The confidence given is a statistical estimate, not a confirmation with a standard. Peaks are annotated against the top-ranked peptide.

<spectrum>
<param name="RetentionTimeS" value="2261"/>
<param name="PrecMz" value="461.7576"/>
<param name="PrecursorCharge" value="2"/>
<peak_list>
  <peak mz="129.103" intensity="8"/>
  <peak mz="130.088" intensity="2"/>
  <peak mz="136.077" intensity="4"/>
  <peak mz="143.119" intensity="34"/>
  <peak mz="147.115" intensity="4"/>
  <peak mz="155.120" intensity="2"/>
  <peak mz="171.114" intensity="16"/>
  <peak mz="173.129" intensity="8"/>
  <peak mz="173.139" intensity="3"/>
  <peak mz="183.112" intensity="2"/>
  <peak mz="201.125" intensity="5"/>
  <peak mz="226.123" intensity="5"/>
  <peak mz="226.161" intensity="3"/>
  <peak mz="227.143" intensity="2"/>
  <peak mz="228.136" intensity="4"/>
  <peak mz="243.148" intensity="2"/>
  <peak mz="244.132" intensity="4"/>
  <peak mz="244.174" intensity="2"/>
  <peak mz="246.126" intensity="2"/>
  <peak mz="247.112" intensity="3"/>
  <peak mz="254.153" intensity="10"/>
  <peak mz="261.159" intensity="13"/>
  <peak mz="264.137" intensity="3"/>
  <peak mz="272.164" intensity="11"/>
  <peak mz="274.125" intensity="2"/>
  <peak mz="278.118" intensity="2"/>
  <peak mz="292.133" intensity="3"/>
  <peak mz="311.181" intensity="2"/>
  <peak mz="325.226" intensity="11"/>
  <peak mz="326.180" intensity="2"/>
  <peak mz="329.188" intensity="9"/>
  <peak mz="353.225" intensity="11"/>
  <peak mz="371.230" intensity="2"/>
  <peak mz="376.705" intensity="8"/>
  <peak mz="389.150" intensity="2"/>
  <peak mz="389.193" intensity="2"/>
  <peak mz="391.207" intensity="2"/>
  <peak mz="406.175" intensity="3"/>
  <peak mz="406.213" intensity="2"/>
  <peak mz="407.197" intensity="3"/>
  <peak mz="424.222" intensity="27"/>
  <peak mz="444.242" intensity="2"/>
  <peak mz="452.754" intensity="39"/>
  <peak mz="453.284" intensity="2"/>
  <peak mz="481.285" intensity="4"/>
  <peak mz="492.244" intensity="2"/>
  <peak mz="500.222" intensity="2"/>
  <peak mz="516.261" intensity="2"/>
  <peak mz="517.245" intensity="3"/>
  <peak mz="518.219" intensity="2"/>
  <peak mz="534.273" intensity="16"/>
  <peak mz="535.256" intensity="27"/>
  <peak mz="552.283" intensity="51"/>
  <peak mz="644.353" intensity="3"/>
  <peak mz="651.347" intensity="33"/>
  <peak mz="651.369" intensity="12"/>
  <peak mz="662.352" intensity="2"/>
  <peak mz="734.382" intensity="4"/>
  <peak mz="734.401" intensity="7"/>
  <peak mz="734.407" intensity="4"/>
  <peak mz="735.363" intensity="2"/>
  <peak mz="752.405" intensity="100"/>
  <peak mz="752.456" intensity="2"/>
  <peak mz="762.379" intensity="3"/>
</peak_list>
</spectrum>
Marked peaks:
147.115 → y1 +K
261.159 → y2 +N
424.222 → y3 +Y
552.283 → y4 +Q
651.347 → y5 +V
326.180 → y5(2+)
752.405 → y6 +T
376.705 → y6(2+)
171.114 → b2 +GL
272.164 → b3 +T
371.230 → b4 +V
662.352 → b6 +QY
129.103 → y1-H2O
130.088 → y1-NH3
243.148 → y2-H2O
244.132 → y2-NH3
406.213 → y3-H2O
407.197 → y3-NH3
534.273 → y4-H2O
535.256 → y4-NH3
734.382 → y6-H2O
735.363 → y6-NH3
254.153 → b3-H2O
353.225 → b4-H2O
481.285 → b5-H2O
644.353 → b6-H2O
143.119 → a2
452.754 → p-H2O(2+)
173.129 → internal-TV-CO
201.125 → internal-TV
228.136 → internal-VQ
264.137 → internal-QY-CO
278.118 → internal-YN
292.133 → internal-QY
329.188 → internal-TVQ
406.175 → internal-QYN
136.077 → immonium Y
Candidates, best first: {"GLTVQYNK": "99%"}
Chemical formula: C41H67N11O13
Cleavages seen: 6 of 7
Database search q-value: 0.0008
Source protein: ATP synthase gamma chain, chloroplastic (ATPC, P12113)
Organism: Chlamydomonas reinhardtii
Neutral mass: 921.501 Da
Residues whose order the peaks leave open: G1-L2

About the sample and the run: Species of origin: Chlamydomonas reinhardtii. Recorded for this sample: strain: CC-2895 6145c mt-; genotype: wild type; material: cells; medium: Tris-acetate-phosphate (TAP); time: mid-log phase; treatment: N-propargylmaleimide labelling. Digest: trypsin. Measured on TripleTOF 5600.